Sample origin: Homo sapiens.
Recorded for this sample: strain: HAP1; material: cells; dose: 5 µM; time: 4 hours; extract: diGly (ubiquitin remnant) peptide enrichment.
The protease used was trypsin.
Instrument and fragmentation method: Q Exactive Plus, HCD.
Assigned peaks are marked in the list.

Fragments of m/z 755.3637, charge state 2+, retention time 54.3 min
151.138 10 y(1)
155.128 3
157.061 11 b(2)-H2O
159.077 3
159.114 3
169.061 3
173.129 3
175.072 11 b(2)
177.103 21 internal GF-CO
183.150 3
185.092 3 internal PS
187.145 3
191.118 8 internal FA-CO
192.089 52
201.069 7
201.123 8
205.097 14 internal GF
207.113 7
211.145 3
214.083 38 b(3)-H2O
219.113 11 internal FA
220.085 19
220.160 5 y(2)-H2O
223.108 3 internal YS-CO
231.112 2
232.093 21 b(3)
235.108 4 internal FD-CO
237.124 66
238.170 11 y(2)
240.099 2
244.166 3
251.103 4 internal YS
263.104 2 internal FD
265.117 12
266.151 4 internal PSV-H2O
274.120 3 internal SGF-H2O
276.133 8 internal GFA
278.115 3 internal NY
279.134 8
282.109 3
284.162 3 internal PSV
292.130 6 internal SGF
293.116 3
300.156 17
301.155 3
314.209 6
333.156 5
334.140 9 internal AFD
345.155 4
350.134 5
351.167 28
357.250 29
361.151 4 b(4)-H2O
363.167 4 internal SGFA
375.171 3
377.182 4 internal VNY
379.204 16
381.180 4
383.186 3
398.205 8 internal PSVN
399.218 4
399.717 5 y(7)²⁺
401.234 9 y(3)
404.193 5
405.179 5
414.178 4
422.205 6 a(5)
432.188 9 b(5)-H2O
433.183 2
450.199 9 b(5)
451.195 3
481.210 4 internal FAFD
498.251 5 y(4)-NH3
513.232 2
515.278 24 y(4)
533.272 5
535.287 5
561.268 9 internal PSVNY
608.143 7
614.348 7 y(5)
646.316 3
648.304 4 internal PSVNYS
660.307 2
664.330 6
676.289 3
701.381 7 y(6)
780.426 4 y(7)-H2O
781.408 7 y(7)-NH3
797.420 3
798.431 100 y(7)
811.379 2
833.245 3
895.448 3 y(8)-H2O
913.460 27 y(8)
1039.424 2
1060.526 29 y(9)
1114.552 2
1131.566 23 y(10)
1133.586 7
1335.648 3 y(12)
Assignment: SSGFAFDPSVNYSK(+4.03) (0.99)
Mods: a SILAC label on K14 | Formula: C68H92[2H]4N16O23 | Backbone bonds with an ion: 12 of 13 | Protein: E3 ubiquitin-protein ligase TRIM22 (TRIM22, Q8IYM9) | Organism: Homo sapiens | Observed mass: 1508.713 Da | Order not fixed by the main ion series: none